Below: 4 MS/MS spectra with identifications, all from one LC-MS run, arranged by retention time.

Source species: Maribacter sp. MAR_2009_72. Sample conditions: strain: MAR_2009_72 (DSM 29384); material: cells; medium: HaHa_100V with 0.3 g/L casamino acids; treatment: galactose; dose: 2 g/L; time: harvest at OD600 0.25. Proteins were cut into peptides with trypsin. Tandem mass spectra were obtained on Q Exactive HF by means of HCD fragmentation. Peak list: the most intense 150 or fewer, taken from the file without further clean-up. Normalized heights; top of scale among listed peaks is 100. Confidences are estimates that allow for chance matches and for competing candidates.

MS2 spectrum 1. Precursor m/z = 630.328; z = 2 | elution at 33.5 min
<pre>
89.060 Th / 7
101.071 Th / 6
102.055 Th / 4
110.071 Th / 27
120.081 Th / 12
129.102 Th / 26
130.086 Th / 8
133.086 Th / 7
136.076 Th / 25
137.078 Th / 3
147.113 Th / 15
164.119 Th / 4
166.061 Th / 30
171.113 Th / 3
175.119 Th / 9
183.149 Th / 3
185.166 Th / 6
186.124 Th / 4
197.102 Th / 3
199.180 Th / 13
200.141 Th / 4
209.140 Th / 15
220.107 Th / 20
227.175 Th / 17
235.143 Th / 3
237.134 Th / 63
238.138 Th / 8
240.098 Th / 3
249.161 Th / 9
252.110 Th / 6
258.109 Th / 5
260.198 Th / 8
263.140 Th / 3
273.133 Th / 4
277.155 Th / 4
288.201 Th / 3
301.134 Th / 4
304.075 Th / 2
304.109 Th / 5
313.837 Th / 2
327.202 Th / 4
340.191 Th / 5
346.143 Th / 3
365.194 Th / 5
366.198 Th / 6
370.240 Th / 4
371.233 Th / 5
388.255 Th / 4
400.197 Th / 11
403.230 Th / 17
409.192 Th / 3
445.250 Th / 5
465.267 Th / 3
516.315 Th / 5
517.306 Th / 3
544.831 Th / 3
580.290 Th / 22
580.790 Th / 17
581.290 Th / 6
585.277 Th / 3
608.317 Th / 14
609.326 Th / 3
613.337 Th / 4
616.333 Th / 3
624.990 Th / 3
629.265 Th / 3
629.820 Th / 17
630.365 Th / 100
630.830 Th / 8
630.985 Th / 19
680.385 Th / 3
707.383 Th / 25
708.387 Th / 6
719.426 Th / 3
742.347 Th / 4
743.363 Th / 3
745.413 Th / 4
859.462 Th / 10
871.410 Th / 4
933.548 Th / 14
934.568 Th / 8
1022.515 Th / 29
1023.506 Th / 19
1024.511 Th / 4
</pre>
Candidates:
  VHYNDLEQLK with an M+1 precursor (confidence 99%)
Elemental formula: C56H87N15O18
Calculated monoisotopic mass: 1257.6354 Da
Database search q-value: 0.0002
Labelled peaks: 101.071 = immonium Q; 102.055 = immonium E; 110.071 = immonium H; 129.102 = y_1-H2O; 130.086 = y_1-NH3; 136.076 = immonium Y; 137.078 = immonium Y 13C; 147.113 = y_1; 209.140 = a_2; 237.134 = b_2; 238.138 = b_2 13C; 260.198 = y_2; 371.233 = y_3-NH3; 388.255 = y_3; 400.197 = b_3; 517.306 = y_4; 580.290 = y_9++; 580.790 = y_9++ 13C; 581.290 = y_9++ 13C2; 742.347 = b_6; 745.413 = y_6; 859.462 = y_7; 1022.515 = y_8

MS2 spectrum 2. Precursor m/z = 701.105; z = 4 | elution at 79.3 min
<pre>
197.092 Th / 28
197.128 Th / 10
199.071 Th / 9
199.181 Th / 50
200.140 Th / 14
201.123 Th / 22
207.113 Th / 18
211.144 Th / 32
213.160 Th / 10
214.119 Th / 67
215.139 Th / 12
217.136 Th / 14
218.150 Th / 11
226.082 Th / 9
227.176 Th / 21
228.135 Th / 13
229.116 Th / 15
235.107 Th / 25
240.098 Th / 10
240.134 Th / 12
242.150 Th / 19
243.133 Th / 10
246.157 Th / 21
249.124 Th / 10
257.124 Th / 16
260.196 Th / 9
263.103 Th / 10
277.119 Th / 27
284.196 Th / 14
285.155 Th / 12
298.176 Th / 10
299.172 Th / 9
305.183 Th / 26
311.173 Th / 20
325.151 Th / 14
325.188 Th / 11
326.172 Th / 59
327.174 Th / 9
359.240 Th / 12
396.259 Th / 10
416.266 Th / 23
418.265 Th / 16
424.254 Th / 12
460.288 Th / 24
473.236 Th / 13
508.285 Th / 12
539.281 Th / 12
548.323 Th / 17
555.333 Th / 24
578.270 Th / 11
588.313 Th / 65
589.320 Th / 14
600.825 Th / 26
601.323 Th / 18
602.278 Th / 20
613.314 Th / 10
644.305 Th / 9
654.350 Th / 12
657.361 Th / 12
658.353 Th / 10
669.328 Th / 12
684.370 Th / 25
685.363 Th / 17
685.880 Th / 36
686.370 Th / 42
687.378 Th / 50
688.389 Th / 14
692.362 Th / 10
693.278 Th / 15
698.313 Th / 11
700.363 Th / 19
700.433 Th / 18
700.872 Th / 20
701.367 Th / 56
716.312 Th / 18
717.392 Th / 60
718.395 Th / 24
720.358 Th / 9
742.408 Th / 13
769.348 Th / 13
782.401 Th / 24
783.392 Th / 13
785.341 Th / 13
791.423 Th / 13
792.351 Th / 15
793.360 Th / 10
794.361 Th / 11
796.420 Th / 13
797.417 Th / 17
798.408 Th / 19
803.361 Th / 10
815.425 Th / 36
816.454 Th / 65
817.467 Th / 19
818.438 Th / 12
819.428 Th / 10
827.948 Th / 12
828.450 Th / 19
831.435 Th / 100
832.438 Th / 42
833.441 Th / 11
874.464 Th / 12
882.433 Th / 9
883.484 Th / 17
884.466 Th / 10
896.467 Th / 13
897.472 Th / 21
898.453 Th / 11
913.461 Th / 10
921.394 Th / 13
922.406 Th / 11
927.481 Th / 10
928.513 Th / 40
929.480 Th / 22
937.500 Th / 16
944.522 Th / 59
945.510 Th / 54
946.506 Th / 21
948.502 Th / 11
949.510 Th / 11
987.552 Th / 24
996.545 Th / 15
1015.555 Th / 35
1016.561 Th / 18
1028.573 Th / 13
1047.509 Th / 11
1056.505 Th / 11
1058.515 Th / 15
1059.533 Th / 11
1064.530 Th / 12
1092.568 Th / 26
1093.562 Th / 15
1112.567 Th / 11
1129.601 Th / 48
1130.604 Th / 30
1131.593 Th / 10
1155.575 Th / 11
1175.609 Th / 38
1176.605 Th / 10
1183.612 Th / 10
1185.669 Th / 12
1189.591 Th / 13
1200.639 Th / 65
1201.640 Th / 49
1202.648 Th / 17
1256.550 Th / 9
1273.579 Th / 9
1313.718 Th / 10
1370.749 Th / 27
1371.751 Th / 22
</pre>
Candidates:
  VNPIDFENSEGNLGIANALFEHLSAK with an M+2 precursor (confidence 90%)
  VNPIDFEN(+0.98)SEGNLGIANALFEHLSAK with an M+1 precursor (confidence 5%)
The extra dalton could be deamidation or an isotope peak.
Elemental formula: C124H191N33O41
Calculated monoisotopic mass: 2798.3875 Da
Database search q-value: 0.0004
Labelled peaks for the leading candidate: 197.092 = b_2-NH3; 200.140 = y_2-H2O; 201.123 = y_2-NH3; 214.119 = b_2; 218.150 = y_2; 242.150 = GIA internal; 257.124 = ANA internal; 284.196 = LGI internal; 285.155 = GNL internal; 299.172 = IAN internal; 305.183 = y_3; 311.173 = b_3; 325.188 = NPI internal; 326.172 = PID internal; 327.174 = PID internal 13C; 396.259 = a_4; 418.265 = y_4; 424.254 = b_4; 473.236 = PIDF internal; 508.285 = y_9++; 539.281 = b_5; 555.333 = y_5; 600.825 = y_11++; 601.323 = y_11++ 13C; 602.278 = PIDFE internal; 657.361 = y_12++; 669.328 = b_6-NH3; 684.370 = y_6; 685.880 = y_13++; 742.408 = y_14++; 819.428 = y_16-NH3++; 827.948 = y_16++; 828.450 = y_16++ 13C; 831.435 = y_7; 832.438 = y_7 13C; 833.441 = y_7 13C2; 883.484 = y_17-H2O++; 927.481 = y_8-NH3; 944.522 = y_8; 1015.555 = y_9; 1016.561 = y_9 13C; 1112.567 = y_10-NH3; 1129.601 = y_10; 1130.604 = y_10 13C; 1183.612 = y_11-NH3; 1200.639 = y_11; 1201.640 = y_11 13C; 1202.648 = y_11 13C2; 1313.718 = y_12; 1370.749 = y_13; 1371.751 = y_13 13C

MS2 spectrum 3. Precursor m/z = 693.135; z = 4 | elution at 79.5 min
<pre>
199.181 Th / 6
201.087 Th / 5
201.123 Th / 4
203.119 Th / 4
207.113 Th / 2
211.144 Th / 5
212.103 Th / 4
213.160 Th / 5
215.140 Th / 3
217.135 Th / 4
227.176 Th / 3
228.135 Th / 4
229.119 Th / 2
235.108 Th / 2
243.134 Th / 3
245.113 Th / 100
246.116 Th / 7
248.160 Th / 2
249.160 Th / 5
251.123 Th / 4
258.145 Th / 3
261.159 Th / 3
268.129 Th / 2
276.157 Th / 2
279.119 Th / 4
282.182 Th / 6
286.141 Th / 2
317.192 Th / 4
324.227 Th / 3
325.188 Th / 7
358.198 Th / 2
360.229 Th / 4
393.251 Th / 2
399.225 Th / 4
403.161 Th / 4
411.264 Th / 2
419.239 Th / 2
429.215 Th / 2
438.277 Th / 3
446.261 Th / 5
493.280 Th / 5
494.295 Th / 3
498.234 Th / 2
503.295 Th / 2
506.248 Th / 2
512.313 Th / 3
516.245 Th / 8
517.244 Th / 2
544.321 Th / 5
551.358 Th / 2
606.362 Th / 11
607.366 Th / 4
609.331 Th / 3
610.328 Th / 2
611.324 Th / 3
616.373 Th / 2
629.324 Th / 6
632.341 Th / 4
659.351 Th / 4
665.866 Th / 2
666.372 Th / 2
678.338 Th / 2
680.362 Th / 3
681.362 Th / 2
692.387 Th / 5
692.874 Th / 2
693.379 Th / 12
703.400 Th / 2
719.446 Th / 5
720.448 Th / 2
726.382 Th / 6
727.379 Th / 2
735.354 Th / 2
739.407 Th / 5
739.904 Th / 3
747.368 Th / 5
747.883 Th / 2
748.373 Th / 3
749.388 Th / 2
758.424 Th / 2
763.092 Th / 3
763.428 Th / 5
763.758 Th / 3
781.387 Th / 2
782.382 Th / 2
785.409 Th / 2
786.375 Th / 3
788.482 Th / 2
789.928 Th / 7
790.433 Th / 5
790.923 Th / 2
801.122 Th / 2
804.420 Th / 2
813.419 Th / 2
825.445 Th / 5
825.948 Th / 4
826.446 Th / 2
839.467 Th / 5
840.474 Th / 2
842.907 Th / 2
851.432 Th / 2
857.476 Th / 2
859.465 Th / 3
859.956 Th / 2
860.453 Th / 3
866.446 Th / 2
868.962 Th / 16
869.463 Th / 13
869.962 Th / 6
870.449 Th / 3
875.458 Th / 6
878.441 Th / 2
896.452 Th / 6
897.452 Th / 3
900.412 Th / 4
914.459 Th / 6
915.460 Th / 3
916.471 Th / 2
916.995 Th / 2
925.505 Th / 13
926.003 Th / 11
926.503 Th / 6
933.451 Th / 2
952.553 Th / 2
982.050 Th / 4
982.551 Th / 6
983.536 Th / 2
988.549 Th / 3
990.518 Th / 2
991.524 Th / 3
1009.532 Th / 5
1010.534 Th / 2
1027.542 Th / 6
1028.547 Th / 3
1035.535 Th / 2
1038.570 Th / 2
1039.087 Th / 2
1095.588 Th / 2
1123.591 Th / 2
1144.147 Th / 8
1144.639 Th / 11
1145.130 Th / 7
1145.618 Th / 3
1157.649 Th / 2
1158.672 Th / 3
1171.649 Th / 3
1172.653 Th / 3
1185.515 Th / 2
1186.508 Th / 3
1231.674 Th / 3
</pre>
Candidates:
  AEPALPNLLLSATFVDKIKDTVDAAR with an M+1 precursor (confidence 95%)
Elemental formula: C124H206N32O39
Calculated monoisotopic mass: 2767.5120 Da
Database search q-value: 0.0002
Labelled peaks: 201.087 = b_2; 282.182 = PAL internal; 286.141 = VDA internal; 317.192 = y_3; 325.188 = LPN internal; 493.280 = y_13+++; 551.358 = PNLLL internal; 606.362 = PALPNL internal; 607.366 = PALPNL internal 13C; 632.341 = y_6; 665.866 = y_12++; 666.372 = y_12++ 13C; 739.407 = y_13++; 739.904 = y_13++ 13C; 747.368 = y_7; 748.373 = y_7 13C; 763.092 = y_21+++; 763.428 = y_21+++ 13C; 763.758 = y_21+++ 13C2; 789.928 = y_14++; 790.433 = y_14++ 13C; 825.445 = y_15++; 825.948 = y_15++ 13C; 826.446 = y_15++ 13C2; 859.956 = y_16-H2O++; 860.453 = y_16-NH3++; 868.962 = y_16++; 869.463 = y_16++ 13C; 869.962 = y_16++ 13C2; 875.458 = y_8; 916.995 = y_17-NH3++; 925.505 = y_17++; 926.003 = y_17++ 13C; 926.503 = y_17++ 13C2; 982.050 = y_18++; 982.551 = y_18++ 13C; 988.549 = y_9; 1038.570 = y_19++; 1095.588 = y_20++; 1144.147 = y_21++; 1144.639 = y_21++ 13C; 1231.674 = y_11

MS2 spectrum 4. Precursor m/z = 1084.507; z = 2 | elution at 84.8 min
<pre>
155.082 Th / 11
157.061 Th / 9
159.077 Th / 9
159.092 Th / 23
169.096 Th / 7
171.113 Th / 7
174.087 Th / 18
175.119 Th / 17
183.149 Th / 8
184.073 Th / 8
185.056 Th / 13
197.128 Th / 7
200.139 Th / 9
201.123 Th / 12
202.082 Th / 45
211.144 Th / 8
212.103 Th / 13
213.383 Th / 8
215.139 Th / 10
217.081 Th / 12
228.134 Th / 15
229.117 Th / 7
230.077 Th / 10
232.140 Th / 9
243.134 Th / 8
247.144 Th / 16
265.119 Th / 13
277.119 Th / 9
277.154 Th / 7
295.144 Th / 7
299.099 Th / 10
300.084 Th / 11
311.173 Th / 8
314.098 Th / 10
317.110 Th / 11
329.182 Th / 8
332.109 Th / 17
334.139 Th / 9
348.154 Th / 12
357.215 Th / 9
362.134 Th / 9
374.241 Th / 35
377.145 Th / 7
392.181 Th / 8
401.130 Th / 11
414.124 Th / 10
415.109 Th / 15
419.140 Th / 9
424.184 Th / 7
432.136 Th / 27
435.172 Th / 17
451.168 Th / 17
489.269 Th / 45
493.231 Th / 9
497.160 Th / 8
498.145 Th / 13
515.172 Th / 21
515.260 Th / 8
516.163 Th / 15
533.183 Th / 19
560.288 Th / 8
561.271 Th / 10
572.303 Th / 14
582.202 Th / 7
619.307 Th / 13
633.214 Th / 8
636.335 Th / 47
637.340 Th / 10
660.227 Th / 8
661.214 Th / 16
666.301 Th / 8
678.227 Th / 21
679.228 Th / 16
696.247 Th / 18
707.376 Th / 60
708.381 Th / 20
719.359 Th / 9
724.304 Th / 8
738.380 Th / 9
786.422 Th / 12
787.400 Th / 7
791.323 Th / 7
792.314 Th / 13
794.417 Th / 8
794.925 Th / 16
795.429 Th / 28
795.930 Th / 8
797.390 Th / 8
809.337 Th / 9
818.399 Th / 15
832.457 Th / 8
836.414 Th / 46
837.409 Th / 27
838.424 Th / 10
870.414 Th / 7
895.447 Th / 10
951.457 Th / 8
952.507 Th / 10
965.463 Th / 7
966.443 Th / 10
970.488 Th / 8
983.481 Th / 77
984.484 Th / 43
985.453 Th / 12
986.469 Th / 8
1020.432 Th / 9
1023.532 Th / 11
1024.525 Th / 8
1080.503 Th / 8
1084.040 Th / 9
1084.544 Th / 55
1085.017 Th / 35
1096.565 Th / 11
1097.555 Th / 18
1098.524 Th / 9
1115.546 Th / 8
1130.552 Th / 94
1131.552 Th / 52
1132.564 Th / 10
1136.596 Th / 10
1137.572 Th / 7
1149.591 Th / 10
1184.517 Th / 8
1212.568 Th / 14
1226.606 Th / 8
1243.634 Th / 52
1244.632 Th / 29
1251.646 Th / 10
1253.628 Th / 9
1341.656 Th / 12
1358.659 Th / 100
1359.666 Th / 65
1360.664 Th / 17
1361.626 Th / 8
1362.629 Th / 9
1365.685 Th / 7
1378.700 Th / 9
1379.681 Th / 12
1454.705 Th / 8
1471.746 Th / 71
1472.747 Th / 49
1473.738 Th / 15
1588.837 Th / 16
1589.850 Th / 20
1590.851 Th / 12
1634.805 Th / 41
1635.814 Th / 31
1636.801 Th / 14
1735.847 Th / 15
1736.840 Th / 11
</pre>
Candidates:
  NSDDTYLDLFFEAFDNIK with an M+1 precursor (confidence 99%)
Elemental formula: C99H139N21O34
Calculated monoisotopic mass: 2165.9793 Da
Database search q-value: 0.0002
Labelled peaks: 174.087 = a_2; 184.073 = b_2-H2O; 185.056 = b_2-NH3; 200.139 = NI-CO internal; 201.123 = LD-CO internal; 202.082 = b_2; 217.081 = DT internal; 228.134 = NI internal; 229.117 = LD internal; 230.077 = DN internal; 265.119 = TY internal; 277.119 = FE internal; 277.154 = YL internal; 295.144 = FF internal; 299.099 = b_3-H2O; 300.084 = b_3-NH3; 314.098 = DDT-H2O internal; 317.110 = b_3; 332.109 = DDT internal; 334.139 = AFD internal; 348.154 = FEA internal; 357.215 = y_3-NH3; 374.241 = y_3; 377.145 = FDN internal; 392.181 = YLD internal; 414.124 = b_4-H2O; 415.109 = b_4-NH3; 419.140 = SDDT internal; 424.184 = FFE internal; 432.136 = b_4; 489.269 = y_4; 493.231 = DTYL internal; 515.172 = b_5-H2O; 516.163 = b_5-NH3; 533.183 = b_5; 619.307 = y_5-NH3; 636.335 = y_5; 637.340 = y_5 13C; 696.247 = b_6; 707.376 = y_6; 708.381 = y_6 13C; 791.323 = b_7-H2O; 792.314 = b_7-NH3; 809.337 = b_7; 818.399 = y_7-H2O; 836.414 = y_7; 965.463 = y_8-H2O; 983.481 = y_8; 984.484 = y_8 13C; 1130.552 = y_9; 1131.552 = y_9 13C; 1132.564 = y_9 13C2; 1184.517 = b_10; 1226.606 = y_10-NH3; 1243.634 = y_10; 1244.632 = y_10 13C; 1358.659 = y_11; 1359.666 = y_11 13C; 1360.664 = y_11 13C2; 1454.705 = y_12-NH3; 1471.746 = y_12; 1472.747 = y_12 13C; 1473.738 = y_12 13C2; 1634.805 = y_13; 1635.814 = y_13 13C; 1735.847 = y_14; 1736.840 = y_14 13C